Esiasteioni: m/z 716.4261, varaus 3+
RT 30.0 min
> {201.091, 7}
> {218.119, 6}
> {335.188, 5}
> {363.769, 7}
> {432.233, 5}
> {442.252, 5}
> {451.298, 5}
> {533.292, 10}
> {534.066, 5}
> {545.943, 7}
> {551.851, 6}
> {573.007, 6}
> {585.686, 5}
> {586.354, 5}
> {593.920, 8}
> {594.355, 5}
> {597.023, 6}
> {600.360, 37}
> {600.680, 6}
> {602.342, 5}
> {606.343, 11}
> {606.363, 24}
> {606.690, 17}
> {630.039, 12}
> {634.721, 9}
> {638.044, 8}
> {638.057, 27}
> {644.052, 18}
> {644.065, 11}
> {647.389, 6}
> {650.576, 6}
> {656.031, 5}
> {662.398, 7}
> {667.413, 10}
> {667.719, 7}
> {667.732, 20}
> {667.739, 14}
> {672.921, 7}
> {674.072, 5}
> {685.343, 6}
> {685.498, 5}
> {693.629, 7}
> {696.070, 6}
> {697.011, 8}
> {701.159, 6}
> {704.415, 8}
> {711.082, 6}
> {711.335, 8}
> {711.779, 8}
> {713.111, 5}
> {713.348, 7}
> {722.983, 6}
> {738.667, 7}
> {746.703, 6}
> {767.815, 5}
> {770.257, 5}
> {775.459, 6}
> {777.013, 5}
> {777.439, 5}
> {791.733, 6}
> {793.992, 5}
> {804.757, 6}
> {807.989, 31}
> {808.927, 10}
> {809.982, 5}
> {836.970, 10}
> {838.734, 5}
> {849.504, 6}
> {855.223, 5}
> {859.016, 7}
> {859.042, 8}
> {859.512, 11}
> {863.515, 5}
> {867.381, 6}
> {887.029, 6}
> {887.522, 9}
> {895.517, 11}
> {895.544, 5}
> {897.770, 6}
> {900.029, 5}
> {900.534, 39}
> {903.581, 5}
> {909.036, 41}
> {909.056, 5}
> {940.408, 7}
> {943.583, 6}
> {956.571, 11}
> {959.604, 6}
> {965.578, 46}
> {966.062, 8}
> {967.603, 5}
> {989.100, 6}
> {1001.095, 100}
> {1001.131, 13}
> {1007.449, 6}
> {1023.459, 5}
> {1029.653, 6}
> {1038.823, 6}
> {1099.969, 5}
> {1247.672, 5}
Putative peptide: TVKKIAIFGATGRTGLTTLAQ
Confidence: 0.90
PTMs: none | Calculated mass: 2146.2474 Da | Matched intensity: 27% | Cleavages seen: 6 of 20 | From protein: Flavin reductase (NADPH) (Blvrb, Q923D2) | Residues: 2-22 | Species: Mus musculus | Neutral mass: 2146.256 Da
Marked peaks:
533.292 → y5
451.298 → b8^2
1029.653 → b10 +GA
807.989 → b16^2
909.036 → b18^2 +TT
965.578 → b19^2 +L
1001.095 → b20^2 +A
836.970 → y17-H2O^2
849.504 → b17-H2O^2
900.029 → b18-H2O^2
956.571 → b19-H2O^2

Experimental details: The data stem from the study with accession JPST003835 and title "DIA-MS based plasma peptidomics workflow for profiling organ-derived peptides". The sample derives from Mus musculus. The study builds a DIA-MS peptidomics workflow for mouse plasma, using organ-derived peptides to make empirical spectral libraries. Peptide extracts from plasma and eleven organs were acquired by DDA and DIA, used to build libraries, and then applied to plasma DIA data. The sample: material: liver; extract: endogenous peptide extract. The peptides were analyzed without enzymatic digestion. The data come from timsTOF HT.